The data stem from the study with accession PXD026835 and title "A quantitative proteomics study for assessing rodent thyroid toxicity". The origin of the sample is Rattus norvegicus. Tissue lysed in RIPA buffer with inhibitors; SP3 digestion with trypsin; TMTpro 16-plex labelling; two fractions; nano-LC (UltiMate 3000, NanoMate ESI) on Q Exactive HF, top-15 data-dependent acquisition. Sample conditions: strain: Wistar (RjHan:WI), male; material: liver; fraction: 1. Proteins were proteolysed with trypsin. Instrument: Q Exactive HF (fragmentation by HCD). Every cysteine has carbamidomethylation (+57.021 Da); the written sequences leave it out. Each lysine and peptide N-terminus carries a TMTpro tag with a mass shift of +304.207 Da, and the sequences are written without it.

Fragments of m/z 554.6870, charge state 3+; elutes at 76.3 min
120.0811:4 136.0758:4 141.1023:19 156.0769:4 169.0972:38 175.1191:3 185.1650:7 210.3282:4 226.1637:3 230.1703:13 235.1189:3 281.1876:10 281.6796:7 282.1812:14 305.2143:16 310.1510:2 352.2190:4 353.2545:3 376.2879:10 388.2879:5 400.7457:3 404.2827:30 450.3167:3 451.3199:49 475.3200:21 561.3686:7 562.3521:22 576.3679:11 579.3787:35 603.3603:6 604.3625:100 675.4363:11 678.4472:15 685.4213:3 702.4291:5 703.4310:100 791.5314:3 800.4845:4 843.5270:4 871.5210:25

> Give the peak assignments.
141.1023 int(PA-CO)
169.0972 int(PA)
226.1637 y1++
281.6796 y2-NH3++
282.1812 int(PAL)
305.2143 whole tag
376.2879 a1+
404.2827 b1+
451.3199 y1+
475.3200 b2+
561.3686 y2-H2O+
562.3521 y2-NH3+
576.3679 a3+
579.3787 y2+
604.3625 b3+
675.4363 a4+
678.4472 y3+
685.4213 b4-H2O+
703.4310 b4+
791.5314 y4+
800.4845 b5+
843.5270 a6+
871.5210 b6+

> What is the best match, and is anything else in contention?
VAEVPALVQK (confident)

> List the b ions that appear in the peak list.
b1, b2, b3, b4, b5 and b6.

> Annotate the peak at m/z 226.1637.
Ion y1++ is the peak at m/z 226.1637: the last residue (K), charge 2+.

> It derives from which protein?
Alpha-1-macroglobulin (A1m, Q63041), residues 901 to 910 (shared; other genes: 1).

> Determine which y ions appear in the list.
y1, y2, y3 and y4.